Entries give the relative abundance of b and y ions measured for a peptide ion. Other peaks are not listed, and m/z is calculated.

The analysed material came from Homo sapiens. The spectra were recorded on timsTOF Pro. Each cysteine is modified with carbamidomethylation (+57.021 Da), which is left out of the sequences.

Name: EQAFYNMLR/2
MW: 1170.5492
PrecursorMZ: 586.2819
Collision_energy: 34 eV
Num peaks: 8
258.11 63 b2
288.20 58 y2
329.15 57 b3
419.24 82 y3
533.29 78 y4
696.35 75 y5
843.42 98 y6
914.46 100 y7

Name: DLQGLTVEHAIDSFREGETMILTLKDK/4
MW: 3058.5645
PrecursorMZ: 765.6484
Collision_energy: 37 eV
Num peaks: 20
229.12 100 b2
262.14 55 y2
302.69 71 y5++
357.18 86 b3
390.23 51 y3
414.20 45 b4
481.29 55 y8++
503.32 15 y4
604.37 36 y5
624.85 71 y11++
717.45 38 y6
830.53 27 y7
884.47 13 y15++
941.98 60 y16++
961.58 41 y8
998.52 89 y17++
999.48 47 b18++
1050.01 43 b19++
1102.57 34 y19++
1172.07 45 b21++

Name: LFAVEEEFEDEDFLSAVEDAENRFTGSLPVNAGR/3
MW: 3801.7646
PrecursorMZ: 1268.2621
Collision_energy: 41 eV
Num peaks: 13
303.18 66 y3
516.29 8 y5
613.34 77 y6
818.39 89 b7
870.48 59 y9
916.95 52 y17++
965.46 100 b8
966.48 43 y18++
1045.52 62 y20++
1102.06 84 y21++
1355.14 62 y25++
1419.66 81 y26++
1622.24 54 y29++

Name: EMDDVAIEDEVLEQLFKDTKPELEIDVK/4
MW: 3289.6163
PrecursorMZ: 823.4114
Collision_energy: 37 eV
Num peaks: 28
246.18 60 y2
471.76 59 y8++
474.29 28 y4
491.14 51 b4
535.81 53 y9++
586.33 50 y10++
590.21 81 b5
603.33 42 y5
661.25 39 b6
707.89 55 y12++
716.42 67 y6
774.33 38 b7
781.43 47 y13++
837.97 30 y14++
845.46 51 y7
902.00 51 y15++
942.51 65 y8
966.52 38 y16++
1018.40 27 b9
1023.06 100 y17++
1070.61 23 y9
1072.60 71 y18++
1137.12 22 y19++
1147.45 30 b10
1175.06 61 b20++
1194.63 31 y20++
1259.15 98 y21++
1351.21 42 y23++

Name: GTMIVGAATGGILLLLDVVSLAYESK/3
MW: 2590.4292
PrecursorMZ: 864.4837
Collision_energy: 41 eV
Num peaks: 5
526.25 92 y4
597.29 56 y5
797.40 79 y7
896.47 73 y8
1336.74 100 y12

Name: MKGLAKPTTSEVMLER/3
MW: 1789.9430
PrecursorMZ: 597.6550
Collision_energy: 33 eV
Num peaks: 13
501.29 55 b5
548.29 56 y4
622.34 75 b12++
629.38 27 b6
645.84 77 y11++
647.35 42 y5
766.41 75 y14++
776.40 74 y6
830.46 100 y15++
863.43 62 y7
928.53 51 b9
1065.52 42 y9
1162.58 69 y10

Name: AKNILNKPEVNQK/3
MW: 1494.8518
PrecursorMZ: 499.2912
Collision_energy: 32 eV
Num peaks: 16
275.17 76 y2
314.18 72 b3
357.69 73 y6++
389.21 79 y3
478.76 73 y8++
488.28 67 y4
535.30 73 y9++
540.35 30 b5
554.33 63 b10++
617.33 100 y5
712.91 45 y12++
714.38 50 y6
842.47 56 y7
956.52 7 y8
1008.58 20 b9
1069.60 22 y9

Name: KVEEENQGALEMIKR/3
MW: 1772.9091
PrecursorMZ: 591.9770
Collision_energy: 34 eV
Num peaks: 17
357.21 33 b3
416.30 60 y3
457.71 77 b8++
547.34 99 y4
614.30 100 b11++
615.30 36 b5
676.38 54 y5
729.34 98 b6
773.88 98 y13++
789.47 69 y6
857.40 45 b7
860.50 35 y7
914.42 36 b8
917.52 38 y8
985.46 61 b9
1098.54 29 b10
1417.71 34 y12

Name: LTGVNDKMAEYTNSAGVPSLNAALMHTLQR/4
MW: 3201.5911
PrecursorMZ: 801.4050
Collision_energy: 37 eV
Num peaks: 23
517.31 47 y4
530.26 100 b10++
577.81 65 y10++
634.35 89 y11++
654.37 62 y5
677.87 99 y12++
719.34 66 b13++
726.39 86 y13++
762.85 43 b14++
785.41 37 y6
804.44 75 y15++
826.88 42 b16++
839.96 23 y16++
859.43 24 b8
883.47 82 y17++
898.49 53 y7
930.47 62 b9
969.53 56 y8
1059.51 44 b10
1154.61 63 y10
1267.69 16 y11
1323.62 20 b12
1437.67 38 b13

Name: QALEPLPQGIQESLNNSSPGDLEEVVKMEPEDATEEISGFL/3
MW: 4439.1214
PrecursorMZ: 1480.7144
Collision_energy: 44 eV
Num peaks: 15
279.17 70 y2
423.22 58 y4
442.23 70 b4
536.31 31 y5
652.37 49 b6
665.35 36 y6
794.39 7 y7
877.48 50 b8
895.44 44 y8
966.48 21 y9
1047.58 40 b10
1210.55 52 y11
1267.60 100 y23++
1436.64 27 y13
1567.27 69 b29++

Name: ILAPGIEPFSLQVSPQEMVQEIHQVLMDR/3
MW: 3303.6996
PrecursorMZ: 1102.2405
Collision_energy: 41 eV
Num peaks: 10
290.15 11 y2
421.19 52 y3
452.29 74 b5
565.37 81 b6
694.41 68 b7
1084.04 100 y18++
1140.58 58 y9
1306.15 85 y22++
1370.68 66 y23++
1549.86 10 b15

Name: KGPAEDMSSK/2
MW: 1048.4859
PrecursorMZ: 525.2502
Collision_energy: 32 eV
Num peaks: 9
234.14 100 y2
321.18 62 y3
452.22 84 y4
483.26 45 b5
598.28 86 b6
696.29 80 y6
767.32 73 y7
864.38 89 y8
921.40 21 y9

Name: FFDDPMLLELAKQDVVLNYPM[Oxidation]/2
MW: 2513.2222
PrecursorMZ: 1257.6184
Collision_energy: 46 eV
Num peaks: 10
263.11 54 y2
426.17 100 y3
525.20 15 b4
540.21 25 y4
653.30 32 y5
752.36 38 y6
851.43 14 y7
979.46 26 b8
1108.50 31 b9
1292.62 22 b11